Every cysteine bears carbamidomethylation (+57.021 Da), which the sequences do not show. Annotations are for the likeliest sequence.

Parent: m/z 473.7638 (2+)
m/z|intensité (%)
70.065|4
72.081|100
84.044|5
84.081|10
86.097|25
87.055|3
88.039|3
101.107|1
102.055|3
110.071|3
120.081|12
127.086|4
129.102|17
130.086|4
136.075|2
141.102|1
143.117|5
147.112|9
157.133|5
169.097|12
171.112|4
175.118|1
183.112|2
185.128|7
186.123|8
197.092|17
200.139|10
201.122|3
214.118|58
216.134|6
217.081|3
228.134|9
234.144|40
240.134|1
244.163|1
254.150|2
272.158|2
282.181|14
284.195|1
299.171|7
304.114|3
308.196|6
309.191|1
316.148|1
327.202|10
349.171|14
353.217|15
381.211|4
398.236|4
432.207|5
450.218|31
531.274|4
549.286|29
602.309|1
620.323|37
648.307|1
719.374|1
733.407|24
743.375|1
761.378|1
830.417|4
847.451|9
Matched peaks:
| m/z | ion |
|---|---|
| 147.112 | y1+ +K |
| 234.144 | y2+ +S |
| 349.171 | y3+ +D |
| 450.218 | y4+ +T |
| 549.286 | y5+ +V |
| 620.323 | y6+ +A |
| 733.407 | y7+ +L |
| 847.451 | y8+ +N |
| 214.118 | b2+ +VN |
| 327.202 | b3+ +L |
| 398.236 | b4+ +A |
| 129.102 | y1-H2O+ |
| 130.086 | y1-NH3+ |
| 216.134 | y2-H2O+ |
| 432.207 | y4-H2O+ |
| 531.274 | y5-H2O+ |
| 602.309 | y6-H2O+ |
| 830.417 | y8-NH3+ |
| 197.092 | b2-NH3+ |
| 309.191 | b3-H2O+ |
| 381.211 | b4-NH3+ |
| 186.123 | a2+ |
| 143.117 | internal AV-CO |
| 157.133 | internal LA-CO |
| 171.112 | internal AV |
| 183.112 | internal VT-H2O |
| 185.128 | internal LA |
| 200.139 | internal NL-CO |
| 201.122 | internal VT |
| 217.081 | internal TD |
| 228.134 | internal NL |
| 254.150 | internal AVT-H2O |
| 272.158 | internal AVT |
| 284.195 | internal LAV |
| 299.171 | internal NLA |
| 304.114 | internal TDS |
| 316.148 | internal VTD |
| 72.081 | imm(V) |
| 84.081 | imm(K-NH3) |
| 86.097 | imm(L/I) |
| 87.055 | imm(N) |
| 88.039 | imm(D) |
| 101.107 | imm(K) |
ID: VNLAVTDSK, probability 0.99
Mods: none | Elemental formula: C40H71N11O15 | Error: -0.1 ppm | Bond coverage: 8 of 8 | From protein: TMED10 (MEDL_6858, A0A8S3QAN6) | Taxon: Mytilus edulis | Order not fixed by the main ion series: none

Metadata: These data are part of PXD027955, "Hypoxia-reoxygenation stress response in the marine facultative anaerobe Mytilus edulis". The sample analysed here came from Mytilus edulis. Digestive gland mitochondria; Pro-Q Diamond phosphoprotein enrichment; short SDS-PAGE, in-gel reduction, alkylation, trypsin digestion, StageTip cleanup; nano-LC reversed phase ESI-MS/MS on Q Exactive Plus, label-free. Experimental condition: material: digestive gland mitochondria; extract: phosphoprotein enrichment; treatment: normoxic control. enzyme=trypsin.